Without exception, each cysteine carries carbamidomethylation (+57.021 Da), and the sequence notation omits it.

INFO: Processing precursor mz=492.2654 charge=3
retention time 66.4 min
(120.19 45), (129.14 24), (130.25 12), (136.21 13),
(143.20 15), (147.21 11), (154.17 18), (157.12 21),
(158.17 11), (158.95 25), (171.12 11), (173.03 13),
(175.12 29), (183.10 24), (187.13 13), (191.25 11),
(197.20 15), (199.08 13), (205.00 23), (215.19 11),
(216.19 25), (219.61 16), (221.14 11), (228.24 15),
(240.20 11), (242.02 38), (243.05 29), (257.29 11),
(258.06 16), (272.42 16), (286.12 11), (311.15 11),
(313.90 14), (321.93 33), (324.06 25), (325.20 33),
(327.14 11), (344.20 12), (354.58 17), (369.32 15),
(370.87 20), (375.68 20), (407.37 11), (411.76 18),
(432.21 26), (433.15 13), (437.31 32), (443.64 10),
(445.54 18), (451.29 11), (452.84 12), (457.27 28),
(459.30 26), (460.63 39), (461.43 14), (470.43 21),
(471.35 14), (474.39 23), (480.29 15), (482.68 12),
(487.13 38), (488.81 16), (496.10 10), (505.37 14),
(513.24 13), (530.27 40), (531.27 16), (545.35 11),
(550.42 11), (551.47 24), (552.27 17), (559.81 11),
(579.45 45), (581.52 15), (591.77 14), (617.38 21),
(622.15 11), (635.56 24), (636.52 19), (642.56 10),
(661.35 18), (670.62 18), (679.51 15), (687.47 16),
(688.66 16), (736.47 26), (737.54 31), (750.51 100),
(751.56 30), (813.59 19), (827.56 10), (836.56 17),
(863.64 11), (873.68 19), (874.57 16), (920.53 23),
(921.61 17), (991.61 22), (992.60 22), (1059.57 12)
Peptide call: AGLLEAGLGYAHFR [0.99]
Mods: none
Molecular formula: C68H103N19O18
Matched intensity: 28%
Bond coverage: 10 of 13
Observed mass: 1473.774 Da
Stretches of unproven order: A1-G2, L4-E5, G9-Y10
Ion assignments:
| m/z | ion |
|---|---|
| 120.19 | F immonium |
| 129.14 | b2 |
| 136.21 | Y immonium |
| 175.12 | y1 |
| 242.02 | b3 |
| 321.93 | y2 |
| 432.21 | y7^2+ |
| 459.30 | y3 |
| 460.63 | y8^2+ |
| 530.27 | y4 |
| 531.27 | y4 isotope |
| 617.38 | y11^2+ |
| 750.51 | y6 |
| 751.56 | y6 isotope |
| 920.53 | y8 |
| 921.61 | y8 isotope |
| 991.61 | y9 |

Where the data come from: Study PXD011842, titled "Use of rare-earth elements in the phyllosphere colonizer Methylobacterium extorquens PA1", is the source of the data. The material is from Methylorubrum extorquens PA1. Sample conditions: strain: PA1; material: bacterial cells; setting: in planta (Arabidopsis thaliana phyllosphere). Protein digestion was performed with trypsin. The fragmentation method was HCD, and the measurements were made on Orbitrap Fusion. MS2 resolution: low (0.5 m/z tolerance).